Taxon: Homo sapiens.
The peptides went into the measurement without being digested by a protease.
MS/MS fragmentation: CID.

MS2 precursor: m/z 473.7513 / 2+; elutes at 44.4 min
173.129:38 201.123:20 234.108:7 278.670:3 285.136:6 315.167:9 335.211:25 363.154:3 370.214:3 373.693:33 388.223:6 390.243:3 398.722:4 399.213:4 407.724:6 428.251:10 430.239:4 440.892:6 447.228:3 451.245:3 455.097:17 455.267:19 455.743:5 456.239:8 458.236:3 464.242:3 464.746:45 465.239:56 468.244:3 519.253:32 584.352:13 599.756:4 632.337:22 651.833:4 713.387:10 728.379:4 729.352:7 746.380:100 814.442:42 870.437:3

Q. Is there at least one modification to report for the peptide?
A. None to report.

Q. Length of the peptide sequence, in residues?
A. A total of 8 residues.

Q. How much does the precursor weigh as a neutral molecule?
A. Mass (neutral) 945.488 Da, computed as (m/z − 1.00728) × 2.

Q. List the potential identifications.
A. SLNLRETN
Reliability: very strong
Alternatives: none found

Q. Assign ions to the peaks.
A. 173.13 -> a2 | 201.12 -> b2 | 234.11 -> y2 | 315.17 -> b3 | 363.15 -> y3 | 373.69 -> y6 2+ | 398.72 -> b7-H2O 2+ | 399.21 -> b7-NH3 2+ | 407.72 -> b7 2+ | 428.25 -> b4 | 430.24 -> y7 2+ | 464.75 -> precursor-H2O 2+ | 465.24 -> precursor-NH3 2+ | 519.25 -> y4 | 584.35 -> b5 | 632.34 -> y5 | 713.39 -> b6 | 729.35 -> y6-NH3 | 746.38 -> y6 | 814.44 -> b7

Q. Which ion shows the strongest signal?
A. You are looking at y6 at m/z 746.380, which corresponds to the last 6 residues (NLRETN), charge 1+.

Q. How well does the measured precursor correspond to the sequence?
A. Using the theoretical m/z of 473.7513, one obtains an error of +0.1 ppm.

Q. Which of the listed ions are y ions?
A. y2, y3, y4, y5, y6 and y7.

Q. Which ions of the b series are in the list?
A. b2, b3, b4, b5, b6 and b7.